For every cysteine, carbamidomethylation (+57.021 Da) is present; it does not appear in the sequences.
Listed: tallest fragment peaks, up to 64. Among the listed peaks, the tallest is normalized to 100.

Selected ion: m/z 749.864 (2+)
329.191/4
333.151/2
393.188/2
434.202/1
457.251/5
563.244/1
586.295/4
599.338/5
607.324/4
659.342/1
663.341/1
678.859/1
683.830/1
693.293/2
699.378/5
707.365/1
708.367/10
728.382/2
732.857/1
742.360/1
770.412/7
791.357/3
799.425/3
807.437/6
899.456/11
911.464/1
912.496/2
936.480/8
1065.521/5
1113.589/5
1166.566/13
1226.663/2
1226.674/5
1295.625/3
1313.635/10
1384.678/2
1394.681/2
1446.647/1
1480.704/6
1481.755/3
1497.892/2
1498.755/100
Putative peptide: NAFTEEVTK(+86.04)SMR - 0.90
Modifications: hydroxyisobutyrylation on K9
Calculated mass: 1497.7133 Da
Explained intensity: 28%
Bonds covered: 9 of 11
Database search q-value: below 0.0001
Protein match: Dehydrogenase/reductase SDR family member 7 (Dhrs7, Q9CXR1)
Taxon: Mus musculus
Measured neutral mass: 1497.713 Da
Order taken from the database: S10-R12
Assigned peaks: [(333.151, "b3+"), (393.188, "y3+"), (434.202, "b4+"), (563.244, "b5+"), (607.324, "y4+"), (683.830, "y11-H2O++"), (708.367, "y5+"), (791.357, "b7+"), (807.437, "y6+"), (936.480, "y7+"), (1065.521, "y8+"), (1166.566, "y9+"), (1295.625, "y10-H2O+"), (1313.635, "y10+"), (1384.678, "y11+")]

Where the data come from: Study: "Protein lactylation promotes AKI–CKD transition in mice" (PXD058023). Sample origin: Mus musculus. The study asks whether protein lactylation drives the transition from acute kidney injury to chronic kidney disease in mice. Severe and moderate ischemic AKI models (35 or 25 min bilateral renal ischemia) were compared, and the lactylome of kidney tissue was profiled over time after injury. Kidney tissue ground in liquid nitrogen and lysed in 8 M urea with deacetylase inhibitors (NAM, TSA). Proteins reduced with DTT, alkylated with iodoacetamide and digested with trypsin. Lactyl-lysine peptides enriched, analysed by LC-MS/MS on a timsTOF Pro. Conditions of this sample: material: kidney. Protease used: trypsin. Tandem mass spectra were obtained on timsTOF Pro. The software merged each recognised isotope cluster into one peak at charge 1.